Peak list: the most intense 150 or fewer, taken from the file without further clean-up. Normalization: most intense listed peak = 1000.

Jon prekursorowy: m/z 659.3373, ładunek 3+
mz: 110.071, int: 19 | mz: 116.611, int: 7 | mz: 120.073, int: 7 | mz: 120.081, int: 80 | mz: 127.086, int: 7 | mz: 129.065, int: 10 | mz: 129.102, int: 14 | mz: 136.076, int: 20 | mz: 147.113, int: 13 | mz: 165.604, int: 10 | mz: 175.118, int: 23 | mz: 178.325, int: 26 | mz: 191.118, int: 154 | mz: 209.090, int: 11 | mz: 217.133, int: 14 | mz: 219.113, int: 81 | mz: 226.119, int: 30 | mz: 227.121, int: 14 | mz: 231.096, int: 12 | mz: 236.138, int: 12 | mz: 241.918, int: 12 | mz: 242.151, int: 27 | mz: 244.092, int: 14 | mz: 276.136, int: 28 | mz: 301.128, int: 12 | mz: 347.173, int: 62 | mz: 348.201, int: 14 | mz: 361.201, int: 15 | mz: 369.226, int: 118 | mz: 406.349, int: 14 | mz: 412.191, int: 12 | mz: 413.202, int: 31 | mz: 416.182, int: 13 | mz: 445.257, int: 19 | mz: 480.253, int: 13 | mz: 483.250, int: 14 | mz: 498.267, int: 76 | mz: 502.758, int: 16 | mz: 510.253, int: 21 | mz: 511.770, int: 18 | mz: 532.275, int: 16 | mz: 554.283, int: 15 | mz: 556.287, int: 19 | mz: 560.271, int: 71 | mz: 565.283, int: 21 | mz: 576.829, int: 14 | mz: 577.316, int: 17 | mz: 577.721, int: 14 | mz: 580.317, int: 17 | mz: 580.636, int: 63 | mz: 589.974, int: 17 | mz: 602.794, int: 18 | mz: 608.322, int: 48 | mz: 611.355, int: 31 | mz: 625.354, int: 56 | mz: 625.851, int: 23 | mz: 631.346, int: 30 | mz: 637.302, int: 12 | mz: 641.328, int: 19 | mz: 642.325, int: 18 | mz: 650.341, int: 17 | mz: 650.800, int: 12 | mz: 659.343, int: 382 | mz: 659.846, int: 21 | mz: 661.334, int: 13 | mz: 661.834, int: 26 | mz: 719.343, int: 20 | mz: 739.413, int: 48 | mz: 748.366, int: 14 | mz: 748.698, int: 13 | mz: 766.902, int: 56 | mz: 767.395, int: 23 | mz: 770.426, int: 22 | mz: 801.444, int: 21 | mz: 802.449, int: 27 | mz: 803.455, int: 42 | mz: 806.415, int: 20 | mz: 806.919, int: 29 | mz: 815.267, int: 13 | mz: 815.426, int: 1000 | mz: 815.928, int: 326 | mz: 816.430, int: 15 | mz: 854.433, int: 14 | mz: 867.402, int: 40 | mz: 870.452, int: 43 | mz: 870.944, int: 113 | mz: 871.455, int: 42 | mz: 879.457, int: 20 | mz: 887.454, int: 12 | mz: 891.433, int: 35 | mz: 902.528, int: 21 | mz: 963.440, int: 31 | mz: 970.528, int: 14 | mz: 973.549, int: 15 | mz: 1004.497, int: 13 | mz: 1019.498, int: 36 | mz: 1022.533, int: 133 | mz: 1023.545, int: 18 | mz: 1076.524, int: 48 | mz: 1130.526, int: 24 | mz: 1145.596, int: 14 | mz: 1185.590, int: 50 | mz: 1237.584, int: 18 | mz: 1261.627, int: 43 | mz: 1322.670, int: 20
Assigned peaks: 110.071: imm H, 120.081: imm F, 136.076: imm Y, 175.118: y1, 191.118: a2, 219.113: b2, 226.119: int(QP), 242.151: int(QI), 244.092: int(DQ), 276.136: int(FQ), 301.128: int(HY), 347.173: b3, 361.201: y6-H2O(2+), 369.226: y3, 445.257: int(PPIH), 480.253: y4-H2O, 498.267: y4, 502.758: y9-H2O(2+), 511.770: y9(2+), 608.322: int(PPIHY), 611.355: y5, 659.343: precursor(3+), 661.834: y11(2+), 739.413: y6, 766.902: y13(2+), 806.415: y14-H2O(2+), 806.919: y14-NH3(2+), 815.426: y14(2+), 815.928: y14(2+) 13C, 816.430: y14(2+) 13C2, 854.433: y7, 870.452: y15-H2O(2+), 870.944: y15-NH3(2+), 879.457: y15(2+), 1022.533: y9, 1023.545: y9 13C, 1185.590: y10, 1237.584: b11, 1322.670: y11
Sequence: AFQPPIHYPADQIEPPR [0.99]
Molecular formula: C92H134N24O25 | Monoisotopic mass: 1974.9952 Da | Share of listed intensity explained: 70% | Stretches of unproven order: A1-F2, P5-I6, P9-A10

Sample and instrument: The study's record names Yarrowia lipolytica and Rhodotorula toruloides. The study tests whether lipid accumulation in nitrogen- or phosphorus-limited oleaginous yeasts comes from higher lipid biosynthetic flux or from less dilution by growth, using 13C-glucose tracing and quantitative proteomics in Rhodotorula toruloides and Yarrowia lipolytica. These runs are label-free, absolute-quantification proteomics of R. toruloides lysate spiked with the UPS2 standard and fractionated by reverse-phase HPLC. Recorded for this sample: strain: IFO0880; material: cells; method: label-free data-dependent acquisition, Orbitrap Fusion Lumos. Digestion enzyme: trypsin. Spectra were acquired by HCD fragmentation.